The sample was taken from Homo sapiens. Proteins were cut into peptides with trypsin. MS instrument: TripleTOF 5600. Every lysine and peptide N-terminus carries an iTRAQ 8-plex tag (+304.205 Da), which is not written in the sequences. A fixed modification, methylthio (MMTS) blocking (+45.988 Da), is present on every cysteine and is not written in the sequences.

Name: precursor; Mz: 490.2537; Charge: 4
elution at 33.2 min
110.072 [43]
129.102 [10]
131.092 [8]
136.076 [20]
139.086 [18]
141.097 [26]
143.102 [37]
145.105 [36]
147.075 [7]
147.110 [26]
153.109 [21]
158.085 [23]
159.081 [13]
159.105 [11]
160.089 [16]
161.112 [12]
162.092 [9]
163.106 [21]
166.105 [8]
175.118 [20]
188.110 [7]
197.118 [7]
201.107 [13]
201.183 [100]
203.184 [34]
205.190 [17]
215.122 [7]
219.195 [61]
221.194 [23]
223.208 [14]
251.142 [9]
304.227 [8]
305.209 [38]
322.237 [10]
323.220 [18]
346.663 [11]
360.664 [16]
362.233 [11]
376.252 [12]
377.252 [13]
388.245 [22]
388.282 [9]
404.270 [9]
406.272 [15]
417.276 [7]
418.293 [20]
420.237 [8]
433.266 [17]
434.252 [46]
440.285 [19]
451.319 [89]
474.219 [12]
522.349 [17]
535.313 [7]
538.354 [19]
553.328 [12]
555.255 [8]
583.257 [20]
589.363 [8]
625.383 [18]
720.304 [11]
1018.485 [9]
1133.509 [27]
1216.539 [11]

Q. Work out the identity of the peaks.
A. 451.32 (y1 +K) | 538.35 (y2 +S) | 625.38 (y3 +S) | 434.25 (b1 +E) | 583.26 (b2 +C) | 720.30 (b3 +H) | 360.66 (b3++) | 474.22 (b5++ +LN) | 1018.49 (b6 +A) | 1133.51 (b7 +D) | 1216.54 (b8-H2O) | 555.26 (a2) | 110.07 (imm. H)

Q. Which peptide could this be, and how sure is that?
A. ECHLNADTVSSK [0.99]

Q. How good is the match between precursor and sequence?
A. The mass error is -0.1 ppm, as the calculated m/z is 490.2537.

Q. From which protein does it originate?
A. AP-2 complex subunit beta (AP2B1, P63010), residues 856 to 867.

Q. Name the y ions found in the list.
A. y1, y2 and y3.

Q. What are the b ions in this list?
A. b1, b2, b3, b5, b6 and b7.